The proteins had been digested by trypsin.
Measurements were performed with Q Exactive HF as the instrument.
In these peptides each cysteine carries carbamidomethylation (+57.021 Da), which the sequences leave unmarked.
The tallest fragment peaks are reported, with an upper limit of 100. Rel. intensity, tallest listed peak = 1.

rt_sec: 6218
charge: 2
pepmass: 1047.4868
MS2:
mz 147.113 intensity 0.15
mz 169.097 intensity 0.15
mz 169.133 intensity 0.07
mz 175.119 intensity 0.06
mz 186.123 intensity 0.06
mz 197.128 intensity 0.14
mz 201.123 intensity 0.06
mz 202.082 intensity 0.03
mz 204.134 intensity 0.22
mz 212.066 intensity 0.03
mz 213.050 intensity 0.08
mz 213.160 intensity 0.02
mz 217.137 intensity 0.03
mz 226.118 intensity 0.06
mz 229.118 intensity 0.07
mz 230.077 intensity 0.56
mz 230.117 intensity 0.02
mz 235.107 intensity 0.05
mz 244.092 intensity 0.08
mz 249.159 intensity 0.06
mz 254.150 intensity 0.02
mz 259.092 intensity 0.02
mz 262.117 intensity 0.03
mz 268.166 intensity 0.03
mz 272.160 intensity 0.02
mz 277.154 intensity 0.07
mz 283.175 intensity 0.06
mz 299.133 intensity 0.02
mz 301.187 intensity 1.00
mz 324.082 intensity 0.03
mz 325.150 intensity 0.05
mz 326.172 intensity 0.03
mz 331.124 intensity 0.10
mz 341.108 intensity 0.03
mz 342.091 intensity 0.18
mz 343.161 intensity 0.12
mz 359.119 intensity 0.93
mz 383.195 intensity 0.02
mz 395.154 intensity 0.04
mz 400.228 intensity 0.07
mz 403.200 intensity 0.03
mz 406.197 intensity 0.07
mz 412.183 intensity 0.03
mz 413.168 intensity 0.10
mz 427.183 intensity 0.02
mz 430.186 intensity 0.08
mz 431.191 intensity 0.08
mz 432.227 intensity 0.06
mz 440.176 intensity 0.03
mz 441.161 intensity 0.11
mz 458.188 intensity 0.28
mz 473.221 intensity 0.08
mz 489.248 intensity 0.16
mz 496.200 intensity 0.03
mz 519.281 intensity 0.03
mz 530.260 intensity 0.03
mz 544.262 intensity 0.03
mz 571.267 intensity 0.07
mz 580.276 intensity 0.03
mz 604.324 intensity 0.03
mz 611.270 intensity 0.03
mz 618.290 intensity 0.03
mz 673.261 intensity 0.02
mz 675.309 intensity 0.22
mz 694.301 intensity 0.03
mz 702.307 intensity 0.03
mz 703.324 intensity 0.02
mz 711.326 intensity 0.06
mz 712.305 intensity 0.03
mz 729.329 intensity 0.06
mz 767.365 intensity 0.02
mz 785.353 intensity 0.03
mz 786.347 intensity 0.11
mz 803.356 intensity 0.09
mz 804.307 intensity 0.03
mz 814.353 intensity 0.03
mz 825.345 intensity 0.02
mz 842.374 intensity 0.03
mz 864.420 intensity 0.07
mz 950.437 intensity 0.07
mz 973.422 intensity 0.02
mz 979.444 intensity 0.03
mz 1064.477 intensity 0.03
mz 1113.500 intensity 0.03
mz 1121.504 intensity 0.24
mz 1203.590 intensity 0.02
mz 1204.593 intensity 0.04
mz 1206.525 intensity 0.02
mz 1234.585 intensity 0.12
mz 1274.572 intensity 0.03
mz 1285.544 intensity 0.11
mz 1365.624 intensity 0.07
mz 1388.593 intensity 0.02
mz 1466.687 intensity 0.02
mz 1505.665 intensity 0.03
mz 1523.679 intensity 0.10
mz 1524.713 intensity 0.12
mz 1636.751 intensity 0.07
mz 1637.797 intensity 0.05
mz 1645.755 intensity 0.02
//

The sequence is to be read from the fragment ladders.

Converting the precursor at m/z 1047.4868 (2+) to neutral mass gives 2092.959 Da.

y series, C-terminal residue first, counted from water plus a proton (19.018):
y1 147.113: +128.095 = K
y2 204.134: +57.021 = G
y3 301.187: +97.053 = P
y4 432.227: +131.040 = M
y5 489.248: +57.021 = G
y6 618.290: +129.042 = E
y7 675.309: +57.019 = G
y9 950.437: +275.128 = maybe F + Q, or K + M(+15.99); order not shown
y10 1064.477: +114.040 = N
y11 1121.504: +57.027 = G
y12 1234.585: +113.081 = L/I
y13 1365.624: +131.039 = M
Final y -> MH+: 728.34 = an unassigned stretch

b-ion series, N-terminus onward, starting at 1.007 (a proton):
b2 230.077: +229.070 = maybe D + N; order not shown
b3 359.119: +129.042 = E
b4 458.188: +99.069 = V
b5 571.267: +113.079 = L/I

Given the precursor mass, the b ion at 571.267 and the y ion at 1365.624 break bonds that are 158.08 apart: maybe A + S, or G + T; order not shown

So far the sequence reads [229.070]EVL[158.08]MLGN[275.128]GEGMPGK, with masses in place of the unread parts. Leu and Ile weigh the same, so both are written L.

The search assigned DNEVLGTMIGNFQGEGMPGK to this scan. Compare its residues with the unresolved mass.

229.070: DN, 229.070 by calculation
158.08: GT, 158.069 by calculation
275.128: FQ, 275.127 by calculation
The whole peptide comes to 2092.956 Da, against 2092.959 measured.

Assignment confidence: firm
Fragment assignments:
ion	m/z
y1	147.113
y2-H2O	186.123
int. EV-CO	201.123
a2	202.082
y2	204.134
b2-H2O	212.066
b2-NH3	213.050
int. VL	213.160
int. EV	229.118
b2	230.077
int. NE	244.092
int. LGT-H2O	254.150
int. NF	262.117
int. LGT	272.160
y3-H2O	283.175
y3	301.187
int. NEV-H2O	325.150
a3	331.124
b3-H2O	341.108
b3-NH3	342.091
int. NEV	343.161
b3	359.119
int. LGTM	403.200
y4	432.227
b4-H2O	440.176
b4-NH3	441.161
b4	458.188
y5	489.248
b5	571.267
b6-NH3	611.270
y6	618.290
y7	675.309
b7-H2O	711.326
y8-H2O	785.353
y8-NH3	786.347
b8-H2O	842.374
y9	950.437
y10	1064.477
y11	1121.504
y12	1234.585
b12-NH3	1274.572
y13	1365.624